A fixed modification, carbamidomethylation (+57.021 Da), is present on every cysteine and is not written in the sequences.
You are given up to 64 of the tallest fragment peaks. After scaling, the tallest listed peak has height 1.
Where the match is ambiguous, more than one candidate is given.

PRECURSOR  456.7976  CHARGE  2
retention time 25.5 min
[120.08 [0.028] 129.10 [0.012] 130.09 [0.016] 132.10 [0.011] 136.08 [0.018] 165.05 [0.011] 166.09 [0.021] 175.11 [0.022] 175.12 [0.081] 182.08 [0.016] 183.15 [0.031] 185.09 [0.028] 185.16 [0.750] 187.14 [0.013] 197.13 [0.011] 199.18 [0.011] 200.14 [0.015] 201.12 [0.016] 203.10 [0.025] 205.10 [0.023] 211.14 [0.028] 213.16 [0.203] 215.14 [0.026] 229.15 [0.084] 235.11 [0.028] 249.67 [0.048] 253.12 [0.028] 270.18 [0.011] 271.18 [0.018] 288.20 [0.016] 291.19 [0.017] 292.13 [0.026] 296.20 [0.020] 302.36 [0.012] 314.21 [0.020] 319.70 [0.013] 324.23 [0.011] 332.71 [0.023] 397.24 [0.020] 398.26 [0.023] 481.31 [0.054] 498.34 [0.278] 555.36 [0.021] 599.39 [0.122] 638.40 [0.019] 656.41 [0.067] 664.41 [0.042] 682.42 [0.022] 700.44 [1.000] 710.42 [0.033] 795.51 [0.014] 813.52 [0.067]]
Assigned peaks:
175.11	internal TT-CO
175.12	y1
183.15	internal PI-CO
185.09	internal TT-H2O
185.16	a2
187.14	internal IT-CO
197.13	internal IT-H2O
203.10	internal TT
211.14	internal PI
213.16	b2
215.14	internal IT
249.67	y4(2+)
271.18	y2-NH3
288.20	y2
291.19	y5-H2O(2+)
296.20	b3-H2O
314.21	b3
324.23	internal PIL
397.24	b4-H2O
398.26	y7-H2O(2+)
481.31	y4-NH3
498.34	y4
599.39	y5
682.42	y6-H2O
700.44	y6
795.51	y7-H2O
813.52	y7
Best match: VITTPILR
Confidence: very high
Modified residues: none
Formula: C42H77N11O11
Bonds covered: 6 of 7
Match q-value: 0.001
Observed mass: 911.581 Da
Order taken from the database: P5-I6

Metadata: organism=Legionella pneumophila. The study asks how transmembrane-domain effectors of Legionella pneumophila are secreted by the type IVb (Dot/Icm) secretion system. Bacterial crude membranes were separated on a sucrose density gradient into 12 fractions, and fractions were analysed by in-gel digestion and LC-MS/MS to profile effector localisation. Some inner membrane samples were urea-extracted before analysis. Proteins were cut into peptides with trypsin. MS/MS on Q Exactive, fragmentation by HCD.